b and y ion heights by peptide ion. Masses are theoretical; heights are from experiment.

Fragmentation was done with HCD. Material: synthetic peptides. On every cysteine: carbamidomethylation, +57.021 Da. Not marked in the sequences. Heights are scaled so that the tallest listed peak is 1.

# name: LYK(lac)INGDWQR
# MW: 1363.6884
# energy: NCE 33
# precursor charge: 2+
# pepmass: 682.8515
175.119,"0.17" [y1]
277.155,"0.09" [b2]
303.178,"0.05" [y2]
477.271,"0.49" [b3]
489.257,"0.38" [y3]
544.778,"0.02" [y8^2+]
604.284,"0.04" [y4]
661.305,"0.22" [y5]
775.348,"1.00" [y6]
888.432,"0.99" [y7]
1088.548,"0.62" [y8]
1251.612,"0.07" [y9]
END

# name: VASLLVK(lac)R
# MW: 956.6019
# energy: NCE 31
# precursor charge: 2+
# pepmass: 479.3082
171.113,"0.61" [b2]
175.119,"0.19" [y1]
258.145,"0.24" [b3]
294.197,"0.06" [y4^2+]
350.739,"0.03" [y5^2+]
371.229,"0.04" [b4]
375.235,"0.18" [y2]
394.255,"0.01" [y6^2+]
429.774,"0.01" [y7^2+]
474.303,"0.56" [y3]
484.313,"0.02" [b5]
583.381,"0.01" [b6]
587.388,"0.83" [y4]
700.472,"0.27" [y5]
783.497,"0.01" [b7]
787.504,"1.00" [y6]
858.541,"0.34" [y7]
END

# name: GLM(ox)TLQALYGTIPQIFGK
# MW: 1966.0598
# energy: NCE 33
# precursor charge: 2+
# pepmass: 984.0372
147.113,"0.04" [y1]
171.113,"0.03" [b2]
204.134,"0.11" [y2]
318.148,"0.09" [b3]
351.203,"0.22" [y3]
419.196,"0.07" [b4]
464.287,"0.15" [y4]
532.280,"0.04" [b5]
592.345,"0.03" [y5]
654.372,"0.03" [y12^2+]
660.339,"0.03" [b6]
689.398,"1.00" [y6]
731.376,"0.05" [b7]
802.482,"0.08" [y7]
844.460,"0.03" [b8]
903.530,"0.03" [y8]
960.551,"0.16" [y9]
1123.615,"0.15" [y10]
1236.699,"0.06" [y11]
1307.736,"0.09" [y12]
1435.794,"0.05" [y13]
END

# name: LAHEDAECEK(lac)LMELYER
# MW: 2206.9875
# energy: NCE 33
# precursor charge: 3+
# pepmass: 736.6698
175.119,"0.27" [y1]
304.162,"0.08" [y2]
322.187,"0.10" [b3]
420.700,"0.03" [y6^2+]
451.230,"0.08" [b4]
467.225,"0.24" [y3]
566.257,"0.12" [b5]
580.309,"0.39" [y4]
637.294,"0.16" [b6]
709.352,"0.52" [y5]
766.337,"0.25" [b7]
840.392,"1.00" [y6]
953.476,"0.63" [y7]
1153.592,"0.15" [y8]
1282.635,"0.05" [y9]
END

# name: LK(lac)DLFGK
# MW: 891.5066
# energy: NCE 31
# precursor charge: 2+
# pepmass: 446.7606
147.113,"0.49" [y1]
204.134,"0.67" [y2]
314.207,"0.38" [b2]
345.197,"0.01" [b5^2+]
351.203,"0.43" [y3]
390.219,"0.26" [y6^2+]
429.234,"0.80" [b3]
464.287,"0.29" [y4]
542.318,"0.07" [b4]
579.314,"1.00" [y5]
689.387,"0.02" [b5]
779.430,"0.99" [y6]
END

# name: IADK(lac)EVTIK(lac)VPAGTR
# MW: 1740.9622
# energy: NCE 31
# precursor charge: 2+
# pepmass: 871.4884
175.119,"1.00" [y1]
185.128,"0.13" [b2]
276.167,"0.05" [y2]
404.225,"0.17" [y4]
500.271,"0.26" [b4]
501.278,"0.83" [y5]
600.346,"0.45" [y6]
629.314,"0.33" [b5]
728.383,"0.03" [b6]
800.462,"0.46" [y7]
829.430,"0.05" [b7]
913.547,"0.34" [y8]
1014.594,"0.72" [y9]
1113.663,"0.29" [y10]
1241.699,"0.01" [b10]
1242.705,"0.22" [y11]
1442.821,"0.07" [y12]
1557.848,"0.02" [y13]
END

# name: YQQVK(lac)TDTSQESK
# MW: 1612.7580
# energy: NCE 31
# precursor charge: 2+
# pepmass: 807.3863
147.113,"0.12" [y1]
234.145,"0.24" [y2]
292.129,"1.00" [b2]
363.187,"0.14" [y3]
420.188,"0.64" [b3]
448.204,"0.01" [y8^2+]
491.246,"0.14" [y4]
519.256,"0.14" [b4]
548.262,"0.07" [y9^2+]
578.278,"0.19" [y5]
597.796,"0.02" [y10^2+]
661.825,"0.06" [y11^2+]
679.326,"0.28" [y6]
690.818,"0.01" [b11^2+]
719.372,"0.05" [b5]
725.855,"0.01" [y12^2+]
794.353,"0.30" [y7]
895.400,"0.73" [y8]
935.447,"0.01" [b7]
1036.495,"0.01" [b8]
1095.516,"0.77" [y9]
1123.527,"0.02" [b9]
1194.585,"0.39" [y10]
1322.643,"0.26" [y11]
END

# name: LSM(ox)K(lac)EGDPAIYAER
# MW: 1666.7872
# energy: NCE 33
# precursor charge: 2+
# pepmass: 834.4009
175.119,"0.48" [y1]
201.123,"0.14" [b2]
348.159,"0.15" [b3]
375.199,"0.10" [y3]
538.262,"0.13" [y4]
734.339,"0.08" [b6]
734.343,"0.08" [y12^2+]
819.436,"1.00" [y7]
991.484,"0.30" [y9]
1120.527,"0.32" [y10]
1320.643,"0.17" [y11]
END